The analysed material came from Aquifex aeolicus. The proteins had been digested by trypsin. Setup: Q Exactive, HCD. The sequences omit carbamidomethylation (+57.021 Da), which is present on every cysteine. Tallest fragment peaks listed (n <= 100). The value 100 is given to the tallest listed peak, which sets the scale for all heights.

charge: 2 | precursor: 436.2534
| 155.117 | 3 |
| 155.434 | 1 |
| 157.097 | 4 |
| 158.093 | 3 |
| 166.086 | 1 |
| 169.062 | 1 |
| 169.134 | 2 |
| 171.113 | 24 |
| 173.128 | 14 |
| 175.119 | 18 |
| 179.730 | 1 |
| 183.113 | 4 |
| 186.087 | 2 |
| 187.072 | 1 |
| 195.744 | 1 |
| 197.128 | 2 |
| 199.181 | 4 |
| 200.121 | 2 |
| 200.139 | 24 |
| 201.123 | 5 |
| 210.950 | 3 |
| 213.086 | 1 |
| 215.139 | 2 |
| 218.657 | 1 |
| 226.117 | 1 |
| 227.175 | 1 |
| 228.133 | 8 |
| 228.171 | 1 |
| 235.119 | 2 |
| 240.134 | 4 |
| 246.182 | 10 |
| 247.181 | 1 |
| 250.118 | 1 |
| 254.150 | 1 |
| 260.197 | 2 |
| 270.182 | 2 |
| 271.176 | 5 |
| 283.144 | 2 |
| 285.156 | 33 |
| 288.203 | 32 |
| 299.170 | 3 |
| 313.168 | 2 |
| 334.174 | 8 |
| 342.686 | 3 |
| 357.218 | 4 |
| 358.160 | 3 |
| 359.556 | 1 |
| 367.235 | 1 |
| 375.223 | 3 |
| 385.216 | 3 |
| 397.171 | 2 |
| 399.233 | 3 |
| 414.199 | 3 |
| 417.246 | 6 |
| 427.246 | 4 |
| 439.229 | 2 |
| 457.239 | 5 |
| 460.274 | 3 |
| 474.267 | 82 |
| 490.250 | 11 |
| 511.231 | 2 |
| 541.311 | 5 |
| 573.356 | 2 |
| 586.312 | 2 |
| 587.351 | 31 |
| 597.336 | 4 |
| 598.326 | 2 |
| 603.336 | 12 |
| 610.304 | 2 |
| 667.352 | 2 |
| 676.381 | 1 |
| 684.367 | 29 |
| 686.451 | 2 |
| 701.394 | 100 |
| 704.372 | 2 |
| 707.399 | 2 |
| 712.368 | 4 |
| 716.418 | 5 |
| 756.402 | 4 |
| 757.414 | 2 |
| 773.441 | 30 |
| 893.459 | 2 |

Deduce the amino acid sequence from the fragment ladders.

In neutral form, the 2+ precursor at m/z 436.2534 has a mass of 870.492 Da.

The y series goes from the C-terminus, and its starting value is water plus a proton (19.018):
y1 175.119: +156.101 = R
y2 288.203: +113.084 = L/I
y3 417.246: +129.043 = E
y4 474.267: +57.021 = G
y5 587.351: +113.084 = L/I
y6 701.394: +114.043 = N
Last y -> MH+ (whole peptide): 170.11 = tentatively A + V, or G + L/I, order unknown

b series, read from the N-terminus, starting from a proton (1.007):
b2 171.113: +170.106 = tentatively A + V, or G + L/I, order unknown
b3 285.156: +114.043 = N

What the steps support is (170.106 Da)NLGELR; they leave the rest open. L = Leu or Ile.

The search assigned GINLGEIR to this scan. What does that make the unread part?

GI accounts for the 170.106 gap (calc. 170.106).
Its calculated mass is 870.492 Da, and the precursor gives 870.492.

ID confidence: 0.99
Annotation: y1-NH3 at 158.093, int. GE-H2O at 169.062, b2 at 171.113, y1 at 175.119, int. GE at 187.072, int. IN-CO at 200.139, int. IN at 228.133, y2-NH3 at 271.176, b3 at 285.156, y2 at 288.203, y6-NH3++ at 342.686, y3-H2O at 399.233, int. NLGE at 414.199, y3 at 417.246, parent-H2O++ at 427.246, y4-NH3 at 457.239, y4 at 474.267, y5 at 587.351, y6-NH3 at 684.367, y6 at 701.394
Apparently also in the isolation window: VGLIDEVK [z=2] - b2 at 157.097, y2 at 246.182, b3 at 270.182, y3 at 375.223, y4 at 490.250, y5 at 603.336, y6 at 716.418, y7 at 773.441